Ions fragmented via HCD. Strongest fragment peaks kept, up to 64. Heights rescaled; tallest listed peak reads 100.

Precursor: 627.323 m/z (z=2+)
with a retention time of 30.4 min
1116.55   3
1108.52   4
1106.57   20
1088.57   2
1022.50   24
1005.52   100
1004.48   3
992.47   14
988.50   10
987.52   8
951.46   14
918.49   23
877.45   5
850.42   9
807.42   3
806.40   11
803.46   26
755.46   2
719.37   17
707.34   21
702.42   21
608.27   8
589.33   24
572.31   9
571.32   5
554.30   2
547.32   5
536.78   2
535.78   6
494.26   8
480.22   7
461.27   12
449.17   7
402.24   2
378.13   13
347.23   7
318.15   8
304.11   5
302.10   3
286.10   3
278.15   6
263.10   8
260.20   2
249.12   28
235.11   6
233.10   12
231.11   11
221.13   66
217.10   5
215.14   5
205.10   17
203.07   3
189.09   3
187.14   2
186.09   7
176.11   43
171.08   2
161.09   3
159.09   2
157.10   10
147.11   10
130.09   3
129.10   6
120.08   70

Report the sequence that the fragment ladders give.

With m/z 627.323 and charge 2+, the precursor has a neutral mass of 1252.631 Da.

Series: y; read from: C-terminus; start: water plus a proton (19.018):
y1 147.11: +128.09 = K
y2 260.20: +113.09 = L/I
y3 347.23: +87.03 = S
y4 461.27: +114.04 = N
y5 589.33: +128.06 = Q
y6 702.42: +113.09 = L/I
y7 803.46: +101.04 = T
y8 918.49: +115.03 = D
y9 1005.52: +87.03 = S
y10 1106.57: +101.05 = T
From the last y ion to the whole peptide (MH+): 147.07 = F

The sequence assigned to this spectrum is FTSDTIQNSIK, and its computed mass is 1252.630 Da. The masses do not tell L from I, so that choice is not read from the ladders.

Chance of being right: 99%
Peak labels: immonium F 120.08; y1-H2O 129.10; y1-NH3 130.09; y1 147.11; int. TS-CO 161.09; int. TS-H2O 171.08; int. TI-CO 187.14; int. TS 189.09; int. SD 203.07; int. TI 215.14; a2 221.13; b2-H2O 231.11; b2 249.12; y2 260.20; int. TSD-H2O 286.10; int. TSD 304.11; b3-H2O 318.15; y3 347.23; y7^2 402.24; y4 461.27; y9-H2O^2 494.26; y5-H2O 571.32; y5-NH3 572.31; y5 589.33; y6 702.42; y7 803.46; y8 918.49; y9-H2O 987.52; y9-NH3 988.50; y9 1005.52; y10-H2O 1088.57; y10 1106.57